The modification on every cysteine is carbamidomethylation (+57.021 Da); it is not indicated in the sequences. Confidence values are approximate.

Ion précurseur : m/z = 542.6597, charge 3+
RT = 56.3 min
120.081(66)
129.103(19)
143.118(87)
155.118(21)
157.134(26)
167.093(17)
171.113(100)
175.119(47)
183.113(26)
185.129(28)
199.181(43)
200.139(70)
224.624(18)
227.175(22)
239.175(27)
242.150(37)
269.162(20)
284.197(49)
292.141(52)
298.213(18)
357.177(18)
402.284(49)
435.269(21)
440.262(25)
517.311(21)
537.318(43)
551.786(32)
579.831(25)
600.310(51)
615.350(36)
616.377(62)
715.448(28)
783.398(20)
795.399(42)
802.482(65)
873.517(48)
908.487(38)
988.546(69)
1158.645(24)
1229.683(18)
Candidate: VALLAGLDASVVDKVR - very strong
Mods: none
Elemental formula: C72H128N20O22
Calculated monoisotopic mass: 1624.9512 Da
Precursor error: +3.7 ppm
Intensity explained: 60%
Measured neutral mass: 1624.957 Da
Order taken from the database: V1-A2, G6-L7, K14-V15
Annotated peaks:
171.113 b2
143.118 a2
988.546 y9
802.482 y7
616.377 y5
284.197 b3
402.284 y3
873.517 y8
175.119 y1
199.181 internal LL-CO
242.150 internal LAG
615.350 y12^2+
715.448 y6
185.129 internal AL
157.134 internal AL-CO
579.831 y11^2+
1158.645 y11
227.175 internal LL
517.311 y4
1229.683 y12
298.213 internal ALL
357.177 internal AGLD

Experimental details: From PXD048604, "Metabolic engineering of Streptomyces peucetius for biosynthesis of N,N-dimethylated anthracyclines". Derived from Streptomyces peucetius subsp. caesius. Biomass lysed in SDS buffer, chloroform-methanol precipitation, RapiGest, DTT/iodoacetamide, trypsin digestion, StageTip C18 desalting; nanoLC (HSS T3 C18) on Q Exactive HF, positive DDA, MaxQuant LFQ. Proteolysis was carried out with trypsin. These are HCD spectra acquired on Q Exactive HF.